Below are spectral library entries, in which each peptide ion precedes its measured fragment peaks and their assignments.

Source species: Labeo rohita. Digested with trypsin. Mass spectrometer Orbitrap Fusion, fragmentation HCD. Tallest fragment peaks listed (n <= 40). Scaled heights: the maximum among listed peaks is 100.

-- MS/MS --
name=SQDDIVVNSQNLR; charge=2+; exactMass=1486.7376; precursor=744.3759
m/z (Th)  rel. int.  label
105.065  13
129.101  30
136.074  16
157.096  16
173.466  27
175.117  25  y1
197.127  17
216.096  35  b2
272.170  54
286.139  14
331.123  19  b3
423.709  15
446.148  31  b4
500.747  14
531.236  14  a5
553.256  11
554.261  17
559.234  15  b5
613.254  14
617.329  16  y5
669.795  17
670.299  24
683.286  14
689.296  14
691.296  23
731.373  56  y6
820.373  17
830.440  84  y7
877.401  13
929.507  100  y8
931.401  16
1000.484  15
1042.591  18  y9
1094.461  16
1157.617  16  y10
1175.511  12
1201.500  15
1218.530  31
1225.490  11
1272.640  37  y11
Confidence: near certain

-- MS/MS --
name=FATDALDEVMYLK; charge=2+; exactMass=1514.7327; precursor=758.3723
m/z (Th)  rel. int.  label
120.080  87  F immonium
129.101  16  y1-H2O
130.085  12  y1-NH3
136.075  41  Y immonium
143.117  15
146.645  20
146.655  26
146.667  69
146.676  12
147.112  37  y1
159.091  17
173.474  100
175.118  20
191.116  51  a2
201.123  21
211.144  13
215.137  46
217.080  16
219.111  46  b2
243.133  33
258.019  11
260.196  15  y2
288.115  21  int(ATD)
299.060  19
341.142  12
341.217  45
369.221  22
423.259  22  y3
554.296  16  y4
782.378  12
897.420  36  y7
898.436  17
938.611  12
1010.505  45  y8
1072.486  14
1081.562  19  y9
1144.587  12
1197.574  17
1297.629  33  y11
1402.689  17
Confidence: near certain

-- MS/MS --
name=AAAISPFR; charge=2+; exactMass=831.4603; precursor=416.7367
m/z (Th)  rel. int.  label
115.085  46  a2
120.080  8  F immonium
129.101  15
130.085  9
133.042  6
143.080  48  b2
147.111  18
157.132  29  int(AI-CO)
158.091  5  y1-NH3
169.096  14
173.471  10
175.117  24  y1
185.127  7  int(AI)
199.179  37
201.122  8  int(IS)
214.117  27  b3
218.148  9
227.173  7
229.098  5
229.117  5
242.148  10
246.125  33
262.138  8
331.230  6
342.200  6
363.184  16
402.210  15  y3-NH3
408.242  6
419.236  29  y3
476.264  11
489.242  10  y4-NH3
506.267  100  y4
559.340  18
586.313  8
587.300  18
604.325  18
619.350  46  y5
690.386  63  y6
717.405  12
761.421  9  y7
Confidence: near certain